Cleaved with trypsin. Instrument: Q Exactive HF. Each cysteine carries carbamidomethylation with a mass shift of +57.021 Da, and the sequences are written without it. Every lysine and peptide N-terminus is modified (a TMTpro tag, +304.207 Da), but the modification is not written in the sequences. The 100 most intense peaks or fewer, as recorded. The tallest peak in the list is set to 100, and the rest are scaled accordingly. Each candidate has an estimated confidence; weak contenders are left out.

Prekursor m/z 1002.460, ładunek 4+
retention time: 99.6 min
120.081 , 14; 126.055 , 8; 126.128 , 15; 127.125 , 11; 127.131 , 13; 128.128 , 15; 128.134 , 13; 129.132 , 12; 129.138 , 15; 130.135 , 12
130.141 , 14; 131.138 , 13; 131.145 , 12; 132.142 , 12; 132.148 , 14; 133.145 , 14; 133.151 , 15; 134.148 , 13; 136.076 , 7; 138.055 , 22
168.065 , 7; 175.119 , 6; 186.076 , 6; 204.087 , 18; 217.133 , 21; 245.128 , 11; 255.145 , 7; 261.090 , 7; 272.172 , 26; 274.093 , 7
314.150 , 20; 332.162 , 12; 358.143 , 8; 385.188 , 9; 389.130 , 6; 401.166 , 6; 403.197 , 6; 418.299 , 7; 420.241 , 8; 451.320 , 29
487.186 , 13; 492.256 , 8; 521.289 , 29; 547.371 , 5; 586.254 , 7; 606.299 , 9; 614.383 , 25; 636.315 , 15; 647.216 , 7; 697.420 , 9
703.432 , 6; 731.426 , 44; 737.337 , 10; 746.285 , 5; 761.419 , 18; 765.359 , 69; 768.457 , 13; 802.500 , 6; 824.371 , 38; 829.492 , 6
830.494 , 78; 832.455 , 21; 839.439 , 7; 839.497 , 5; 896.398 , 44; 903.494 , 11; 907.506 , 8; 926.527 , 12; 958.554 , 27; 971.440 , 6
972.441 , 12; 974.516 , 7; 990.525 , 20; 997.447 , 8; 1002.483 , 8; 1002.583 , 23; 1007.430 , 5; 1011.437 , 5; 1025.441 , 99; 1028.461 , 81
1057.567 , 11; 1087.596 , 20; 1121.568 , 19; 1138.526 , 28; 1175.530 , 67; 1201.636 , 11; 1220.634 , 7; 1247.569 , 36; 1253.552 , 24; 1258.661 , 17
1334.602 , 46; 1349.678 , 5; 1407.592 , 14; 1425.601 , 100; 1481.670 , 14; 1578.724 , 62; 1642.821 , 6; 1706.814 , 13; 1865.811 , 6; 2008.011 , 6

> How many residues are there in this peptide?
It contains 29 residues.

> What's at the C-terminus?
K (lysine).

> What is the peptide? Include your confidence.
TDPLVQENGCEEYGIMCPMEEVMSAAM(ox)YK [99%]

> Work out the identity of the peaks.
[(451.320, "y1"), (614.383, "y2"), (761.419, "y3"), (832.455, "y4"), (903.494, "y5"), (990.525, "y6"), (1121.568, "y7"), (1220.634, "y8"), (1349.678, "y9"), (1706.814, "y12"), (521.289, "b2"), (731.426, "b4"), (830.494, "b5"), (958.554, "b6"), (1087.596, "b7"), (1201.636, "b8"), (1258.661, "b9"), (697.420, "y3-CH4SO"), (768.457, "y4-CH4SO"), (839.497, "y5-CH4SO"), (926.527, "y6-CH4SO"), (1057.567, "y7-CH4SO"), (1642.821, "y12-CH4SO"), (703.432, "a4"), (802.500, "a5"), (358.143, "PME internal"), (389.130, "MCP internal"), (487.186, "PMEE internal"), (586.254, "PMEEV internal"), (136.076, "imm. Y"), (126.128, "reporter ion"), (127.125, "reporter ion"), (127.131, "reporter ion"), (128.128, "reporter ion"), (128.134, "reporter ion"), (129.132, "reporter ion"), (129.138, "reporter ion"), (130.135, "reporter ion"), (130.141, "reporter ion"), (131.138, "reporter ion"), (131.145, "reporter ion"), (132.142, "reporter ion"), (132.148, "reporter ion"), (133.145, "reporter ion"), (133.151, "reporter ion"), (134.148, "reporter ion")]
Likely co-fragmented peptide: DSEEMEIDGDPFSAFGFSMNGYPR [z=3] - y1 175.119, y2 272.172, y4 492.256, y5 606.299, b3 636.315, y6 737.337, b4 765.359, y7 824.371, b5 896.398, y8 971.440, b6 1025.441, y9 1028.461, b7 1138.526, y10 1175.530, b8 1253.552, b10 1425.601